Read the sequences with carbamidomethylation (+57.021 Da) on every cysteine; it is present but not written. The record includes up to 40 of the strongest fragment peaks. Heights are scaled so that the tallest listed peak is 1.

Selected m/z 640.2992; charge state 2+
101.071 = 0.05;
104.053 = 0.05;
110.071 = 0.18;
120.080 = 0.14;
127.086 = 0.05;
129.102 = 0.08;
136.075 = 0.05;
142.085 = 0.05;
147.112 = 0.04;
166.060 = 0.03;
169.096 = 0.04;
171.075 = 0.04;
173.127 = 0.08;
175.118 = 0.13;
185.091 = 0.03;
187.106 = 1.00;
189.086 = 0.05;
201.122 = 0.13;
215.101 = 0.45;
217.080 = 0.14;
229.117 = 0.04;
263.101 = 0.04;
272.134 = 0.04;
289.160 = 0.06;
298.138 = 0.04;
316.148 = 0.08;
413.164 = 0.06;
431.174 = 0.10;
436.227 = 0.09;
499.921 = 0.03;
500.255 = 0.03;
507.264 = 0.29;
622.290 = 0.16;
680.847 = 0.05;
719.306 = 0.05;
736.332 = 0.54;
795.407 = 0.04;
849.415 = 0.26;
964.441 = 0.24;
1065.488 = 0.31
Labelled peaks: F immonium = 120.08, int. VT-CO = 173.13, y1 = 175.12, a2 = 187.11, int. TD-CO = 189.09, int. VT = 201.12, b2 = 215.10, int. TD = 217.08, int. DI = 229.12, y2-NH3 = 272.13, y2 = 289.16, b3-H2O = 298.14, b3 = 316.15, b4-H2O = 413.16, b4 = 431.17, y3 = 436.23, y4 = 507.26, y5 = 622.29, y6-NH3 = 719.31, y6 = 736.33, y7 = 849.42, y8 = 964.44, y9 = 1065.49
Top hit: DVTDINDAFNR
Est. probability: 99%
PTMs: none | Molecular formula: C53H82N16O21 | Theoretical neutral mass: 1278.5840 Da | Error: -0.2 ppm | Backbone bonds with an ion: 9 of 10 | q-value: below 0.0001 | Protein: Beta-hexosaminidase (HEXB, A0A671W3X0) | Location: 516-526 | Species: Sparus aurata | Measured neutral mass: 1278.584 Da | Residues whose order the peaks leave open: D1-V2

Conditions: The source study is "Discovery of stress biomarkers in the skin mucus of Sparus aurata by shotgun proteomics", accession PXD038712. Sampled organism(s): Sparus aurata. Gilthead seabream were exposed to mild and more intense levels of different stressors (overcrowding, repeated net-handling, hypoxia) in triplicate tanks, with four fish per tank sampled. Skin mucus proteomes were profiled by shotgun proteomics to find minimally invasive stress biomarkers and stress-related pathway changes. Sample conditions: material: skin mucus; treatment: hypoxia. Digestion was done with trypsin. MS used: Q Exactive.